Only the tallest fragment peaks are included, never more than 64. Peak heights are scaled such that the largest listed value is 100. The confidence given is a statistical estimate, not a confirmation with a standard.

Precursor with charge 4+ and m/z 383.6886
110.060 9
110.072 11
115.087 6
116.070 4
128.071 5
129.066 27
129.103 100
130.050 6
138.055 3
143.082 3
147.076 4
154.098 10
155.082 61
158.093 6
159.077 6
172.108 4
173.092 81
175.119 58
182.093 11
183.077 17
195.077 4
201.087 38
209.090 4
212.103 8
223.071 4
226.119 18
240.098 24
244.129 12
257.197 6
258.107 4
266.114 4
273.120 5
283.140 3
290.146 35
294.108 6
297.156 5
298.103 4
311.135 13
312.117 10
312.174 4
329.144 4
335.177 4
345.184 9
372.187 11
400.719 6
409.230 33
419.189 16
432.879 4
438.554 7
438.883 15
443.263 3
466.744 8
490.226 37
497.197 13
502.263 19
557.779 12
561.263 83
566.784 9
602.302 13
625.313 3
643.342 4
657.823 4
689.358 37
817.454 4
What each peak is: 175.119 -> y1, 290.146 -> y2, 419.189 -> y3, 490.226 -> y4, 561.263 -> y5, 689.358 -> y6, 345.184 -> y6++, 817.454 -> y7, 409.230 -> y7++, 466.744 -> y8++, 502.263 -> y9++, 335.177 -> y9+++, 566.784 -> y10++, 602.302 -> y11++, 201.087 -> b2, 329.144 -> b3, 158.093 -> y1-NH3, 273.120 -> y2-NH3, 400.719 -> y7-NH3++, 557.779 -> y10-H2O++, 657.823 -> y12-NH3++, 183.077 -> b2-H2O, 311.135 -> b3-H2O, 312.117 -> b3-NH3, 173.092 -> a2, 115.087 -> AA-CO internal, 143.082 -> AA internal, 240.098 -> EQ-H2O internal, 244.129 -> DK internal, 257.197 -> KK internal, 258.107 -> EQ internal, 443.263 -> ADKK internal
Suggested sequence: AEQAEADKKAAEDR (prob. 99%)
Theoretical neutral mass: 1530.7274 Da | Intensity explained: 62% | Backbone bonds with an ion: 12 of 13 | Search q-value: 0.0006 | Protein: Tropomyosin alpha-1 chain (TPM1, P09493) | Location: 22-35

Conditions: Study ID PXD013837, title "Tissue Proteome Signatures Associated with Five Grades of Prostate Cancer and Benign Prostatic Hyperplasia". In terms of species, the sample is from Homo sapiens. Sample details: material: prostate tissue; clinical group: benign prostatic hyperplasia. The protein sample was treated with trypsin for digestion. Recorded with HCD fragmentation (instrument: Q Exactive).